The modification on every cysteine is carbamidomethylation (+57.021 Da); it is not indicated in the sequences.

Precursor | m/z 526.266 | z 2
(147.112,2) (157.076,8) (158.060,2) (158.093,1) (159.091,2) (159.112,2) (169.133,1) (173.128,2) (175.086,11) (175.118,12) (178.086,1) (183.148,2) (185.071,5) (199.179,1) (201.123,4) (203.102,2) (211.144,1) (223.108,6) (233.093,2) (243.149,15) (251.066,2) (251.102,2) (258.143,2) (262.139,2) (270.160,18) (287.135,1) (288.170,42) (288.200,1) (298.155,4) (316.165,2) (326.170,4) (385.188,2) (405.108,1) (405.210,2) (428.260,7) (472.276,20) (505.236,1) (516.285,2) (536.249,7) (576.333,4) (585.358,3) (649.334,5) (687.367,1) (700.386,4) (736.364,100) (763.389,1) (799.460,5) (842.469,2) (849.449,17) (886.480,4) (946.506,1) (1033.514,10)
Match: W(ox)ISIMTER, probability 90%
PTMs: oxidation on W1
Molecular formula: C46H74N12O14S
Intensity explained: 60%
Cleavages seen: 6 of 7
Marked peaks:
(147.112,2)(n/a) (157.076,8)(n/a) (158.060,2)(n/a) (158.093,1)(y1-NH3) (159.091,2)(Imm-W) (159.112,2)(n/a) (169.133,1)(n/a) (173.128,2)(int IS-CO) (175.086,11)(a1) (175.118,12)(y1) (178.086,1)(n/a) (183.148,2)(n/a) (185.071,5)(n/a) (199.179,1)(n/a) (201.123,4)(int IS) (203.102,2)(n/a) (211.144,1)(n/a) (223.108,6)(n/a) (233.093,2)(n/a) (243.149,15)(n/a) (251.066,2)(n/a) (251.102,2)(n/a) (258.143,2)(n/a) (262.139,2)(n/a) (270.160,18)(n/a) (287.135,1)(y2-NH3) (288.170,42)(a2) (288.200,1)(n/a) (298.155,4)(b2-H2O) (316.165,2)(b2) (326.170,4)(n/a) (385.188,2)(b3-H2O) (405.108,1)(n/a) (405.210,2)(y3) (428.260,7)(n/a) (472.276,20)(n/a) (505.236,1)(n/a) (516.285,2)(b4) (536.249,7)(y4) (576.333,4)(n/a) (585.358,3)(n/a) (649.334,5)(y5) (687.367,1)(n/a) (700.386,4)(n/a) (736.364,100)(y6) (763.389,1)(n/a) (799.460,5)(n/a) (842.469,2)(n/a) (849.449,17)(y7) (886.480,4)(n/a) (946.506,1)(n/a) (1033.514,10)(n/a)

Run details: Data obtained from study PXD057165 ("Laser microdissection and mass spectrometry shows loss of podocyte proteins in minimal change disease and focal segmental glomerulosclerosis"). Taxon: Homo sapiens. Protein cleavage by trypsin. Spectra from Q Exactive.